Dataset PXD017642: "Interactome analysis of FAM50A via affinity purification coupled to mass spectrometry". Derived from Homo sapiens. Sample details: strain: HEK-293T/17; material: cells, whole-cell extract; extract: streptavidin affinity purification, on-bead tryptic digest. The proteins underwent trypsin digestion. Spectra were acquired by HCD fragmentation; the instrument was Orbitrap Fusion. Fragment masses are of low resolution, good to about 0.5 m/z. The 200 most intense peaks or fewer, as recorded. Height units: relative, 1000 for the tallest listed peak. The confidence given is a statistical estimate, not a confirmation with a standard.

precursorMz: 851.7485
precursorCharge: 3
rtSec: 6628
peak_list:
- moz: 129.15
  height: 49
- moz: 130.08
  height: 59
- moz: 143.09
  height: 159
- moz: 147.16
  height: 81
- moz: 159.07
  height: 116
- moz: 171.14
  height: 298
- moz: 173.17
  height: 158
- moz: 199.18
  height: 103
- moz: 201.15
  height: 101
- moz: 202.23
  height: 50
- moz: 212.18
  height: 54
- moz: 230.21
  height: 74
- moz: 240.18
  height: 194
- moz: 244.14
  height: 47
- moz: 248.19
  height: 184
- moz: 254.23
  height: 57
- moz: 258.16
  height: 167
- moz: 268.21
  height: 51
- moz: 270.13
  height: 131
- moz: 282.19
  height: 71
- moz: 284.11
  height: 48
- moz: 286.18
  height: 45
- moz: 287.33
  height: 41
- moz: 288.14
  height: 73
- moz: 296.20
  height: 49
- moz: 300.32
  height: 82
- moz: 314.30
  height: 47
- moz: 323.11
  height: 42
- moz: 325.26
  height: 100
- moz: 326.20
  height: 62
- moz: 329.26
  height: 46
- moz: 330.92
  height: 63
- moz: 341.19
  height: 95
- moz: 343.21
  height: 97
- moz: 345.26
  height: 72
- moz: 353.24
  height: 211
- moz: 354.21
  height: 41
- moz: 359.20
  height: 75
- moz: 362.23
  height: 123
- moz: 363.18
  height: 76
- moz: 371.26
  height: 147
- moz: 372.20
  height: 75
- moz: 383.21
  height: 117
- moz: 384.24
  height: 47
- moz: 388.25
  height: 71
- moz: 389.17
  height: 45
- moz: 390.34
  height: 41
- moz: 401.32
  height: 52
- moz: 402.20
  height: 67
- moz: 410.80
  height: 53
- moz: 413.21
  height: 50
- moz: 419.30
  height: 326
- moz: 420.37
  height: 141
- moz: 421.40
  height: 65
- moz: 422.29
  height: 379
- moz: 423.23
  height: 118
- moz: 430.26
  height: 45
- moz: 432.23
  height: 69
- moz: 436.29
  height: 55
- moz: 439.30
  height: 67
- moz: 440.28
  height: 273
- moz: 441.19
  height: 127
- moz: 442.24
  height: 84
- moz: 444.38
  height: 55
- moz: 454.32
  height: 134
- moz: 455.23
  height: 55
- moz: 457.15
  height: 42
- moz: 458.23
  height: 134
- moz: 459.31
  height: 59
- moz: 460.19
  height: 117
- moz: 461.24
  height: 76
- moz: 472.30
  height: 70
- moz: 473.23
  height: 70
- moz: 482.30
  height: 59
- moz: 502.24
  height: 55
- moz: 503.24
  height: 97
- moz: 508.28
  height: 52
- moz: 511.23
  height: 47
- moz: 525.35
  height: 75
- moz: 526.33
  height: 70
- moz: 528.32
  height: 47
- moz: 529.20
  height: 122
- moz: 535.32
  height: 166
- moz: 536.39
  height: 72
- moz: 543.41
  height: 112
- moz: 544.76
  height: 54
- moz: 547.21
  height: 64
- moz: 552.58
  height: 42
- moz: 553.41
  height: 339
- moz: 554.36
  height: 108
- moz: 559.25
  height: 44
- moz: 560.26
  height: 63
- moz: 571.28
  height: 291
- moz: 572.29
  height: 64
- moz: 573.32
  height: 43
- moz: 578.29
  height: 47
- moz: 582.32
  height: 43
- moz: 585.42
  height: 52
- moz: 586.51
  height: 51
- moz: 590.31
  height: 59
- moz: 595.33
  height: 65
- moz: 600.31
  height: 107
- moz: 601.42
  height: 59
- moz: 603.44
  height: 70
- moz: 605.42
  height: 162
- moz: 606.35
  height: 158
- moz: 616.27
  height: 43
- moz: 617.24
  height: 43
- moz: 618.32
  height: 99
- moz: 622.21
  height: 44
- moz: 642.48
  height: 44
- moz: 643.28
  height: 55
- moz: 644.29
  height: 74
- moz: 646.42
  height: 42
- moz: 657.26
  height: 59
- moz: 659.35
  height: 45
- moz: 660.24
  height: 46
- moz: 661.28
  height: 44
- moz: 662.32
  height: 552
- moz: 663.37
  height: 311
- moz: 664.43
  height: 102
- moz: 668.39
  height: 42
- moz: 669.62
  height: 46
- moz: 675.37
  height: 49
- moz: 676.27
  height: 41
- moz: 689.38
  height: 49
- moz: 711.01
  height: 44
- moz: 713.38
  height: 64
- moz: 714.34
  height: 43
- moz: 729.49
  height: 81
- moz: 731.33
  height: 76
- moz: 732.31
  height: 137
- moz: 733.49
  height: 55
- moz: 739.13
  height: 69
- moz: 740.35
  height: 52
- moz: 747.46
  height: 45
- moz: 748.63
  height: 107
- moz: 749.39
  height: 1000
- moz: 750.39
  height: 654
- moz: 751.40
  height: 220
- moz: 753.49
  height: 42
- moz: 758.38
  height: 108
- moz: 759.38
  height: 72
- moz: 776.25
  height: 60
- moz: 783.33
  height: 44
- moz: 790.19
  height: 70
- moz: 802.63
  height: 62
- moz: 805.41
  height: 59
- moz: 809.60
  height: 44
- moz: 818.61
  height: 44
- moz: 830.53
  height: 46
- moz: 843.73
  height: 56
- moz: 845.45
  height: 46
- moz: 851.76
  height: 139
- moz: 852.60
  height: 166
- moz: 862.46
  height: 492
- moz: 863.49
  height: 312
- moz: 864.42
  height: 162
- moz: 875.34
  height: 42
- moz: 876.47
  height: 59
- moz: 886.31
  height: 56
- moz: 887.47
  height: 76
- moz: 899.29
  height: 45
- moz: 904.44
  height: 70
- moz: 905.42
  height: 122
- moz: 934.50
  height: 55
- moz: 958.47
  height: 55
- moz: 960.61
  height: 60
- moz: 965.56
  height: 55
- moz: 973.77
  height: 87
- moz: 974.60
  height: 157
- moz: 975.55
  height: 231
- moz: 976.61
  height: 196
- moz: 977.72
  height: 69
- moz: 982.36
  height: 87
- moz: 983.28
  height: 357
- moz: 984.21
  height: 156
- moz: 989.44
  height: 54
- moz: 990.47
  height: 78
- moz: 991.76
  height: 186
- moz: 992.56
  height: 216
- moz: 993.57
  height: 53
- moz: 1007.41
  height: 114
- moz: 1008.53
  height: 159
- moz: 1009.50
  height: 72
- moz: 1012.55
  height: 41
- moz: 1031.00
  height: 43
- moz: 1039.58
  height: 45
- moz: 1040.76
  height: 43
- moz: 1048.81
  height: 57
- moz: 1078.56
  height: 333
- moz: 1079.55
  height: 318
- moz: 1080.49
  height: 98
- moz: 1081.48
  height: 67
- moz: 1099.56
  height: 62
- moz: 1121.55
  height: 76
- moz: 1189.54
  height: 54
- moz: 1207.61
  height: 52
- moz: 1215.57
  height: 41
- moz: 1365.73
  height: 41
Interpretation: VASISLPTSCASAGTQ[+0.9840]CLISGWGNTK
Confidence in the match: 0.60
Other candidates: VASISLPTSCASAGTQCLISGWGN[+0.9840]TK (prob. 0.05); something unlisted (prob. 0.35)
Annotated peaks (first sequence):
- a2, 143.09
- y1, 147.16
- imm. W, 159.07
- b2, 171.14
- b3-H2O, 240.18
- y2, 248.19
- b3, 258.16
- a4, 343.21
- b4-H2O, 353.24
- b4-H2O M+1, 354.21
- y3, 362.23
- b4, 371.26
- y4, 419.30
- b5-H2O, 440.28
- b5, 458.23
- a6, 543.41
- b6-H2O, 553.41
- b6-H2O M+1, 554.36
- b6, 571.28
- b6 M+1, 572.29
- y5, 605.42
- y6, 662.32
- y6 M+1, 663.37
- b7, 668.39
- b16-H2O^2+, 729.49
- y7-NH3, 732.31
- y7-NH3 M+1, 733.49
- y7, 749.39
- y8, 862.46
- y8 M+1, 863.49
- y9, 975.55
- b11-H2O, 1012.55
- y10, 1078.56
- y11, 1207.61
- y13, 1365.73